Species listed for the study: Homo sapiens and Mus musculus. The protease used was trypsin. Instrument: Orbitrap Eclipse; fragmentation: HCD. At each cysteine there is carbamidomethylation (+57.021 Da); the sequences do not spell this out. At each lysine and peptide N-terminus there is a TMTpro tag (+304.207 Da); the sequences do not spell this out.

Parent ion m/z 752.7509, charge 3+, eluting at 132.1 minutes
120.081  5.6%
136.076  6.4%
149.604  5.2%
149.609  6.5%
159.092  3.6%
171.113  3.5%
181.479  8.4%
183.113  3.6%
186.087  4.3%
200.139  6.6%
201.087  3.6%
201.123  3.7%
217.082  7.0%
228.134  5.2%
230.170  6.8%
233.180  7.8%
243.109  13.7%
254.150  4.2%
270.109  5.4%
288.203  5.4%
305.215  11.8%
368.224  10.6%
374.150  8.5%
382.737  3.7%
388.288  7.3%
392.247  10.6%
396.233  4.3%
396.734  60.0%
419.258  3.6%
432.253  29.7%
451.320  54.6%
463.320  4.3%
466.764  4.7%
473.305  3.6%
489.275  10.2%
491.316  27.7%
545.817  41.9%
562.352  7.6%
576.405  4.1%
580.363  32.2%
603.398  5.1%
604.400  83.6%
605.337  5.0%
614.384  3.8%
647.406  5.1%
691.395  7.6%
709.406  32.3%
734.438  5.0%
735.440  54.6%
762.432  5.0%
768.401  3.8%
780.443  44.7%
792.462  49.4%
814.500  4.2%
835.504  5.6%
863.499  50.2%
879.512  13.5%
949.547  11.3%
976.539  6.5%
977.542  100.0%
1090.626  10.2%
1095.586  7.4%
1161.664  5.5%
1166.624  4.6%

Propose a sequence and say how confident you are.
SVLMGANIASEVAEEK
ID confidence: secure

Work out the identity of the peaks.
977.542,b7
604.400,b3
451.320,y1
735.440,b4
863.499,b6
792.462,b5
780.443,y4
709.406,y3
580.363,y2
491.316,b2
243.109,internal GAN
879.512,y5
305.215,whole tag
949.547,a7
392.247,b1
1090.626,b8
374.150,internal MGAN
562.352,y2-H2O
691.395,y3-H2O
1095.586,y7
217.082,internal SE
200.139,internal NI-CO
835.504,a6
1161.664,b9
228.134,internal NI
762.432,y4-H2O
1166.624,y8
186.087,internal AN
463.320,a2
576.405,a3
201.087,internal AE
473.305,b2-H2O
171.113,internal VA

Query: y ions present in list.
y1, y2, y3, y4, y5, y7 and y8.

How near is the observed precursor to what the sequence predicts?
Expected m/z 752.7516; deviation -0.9 ppm.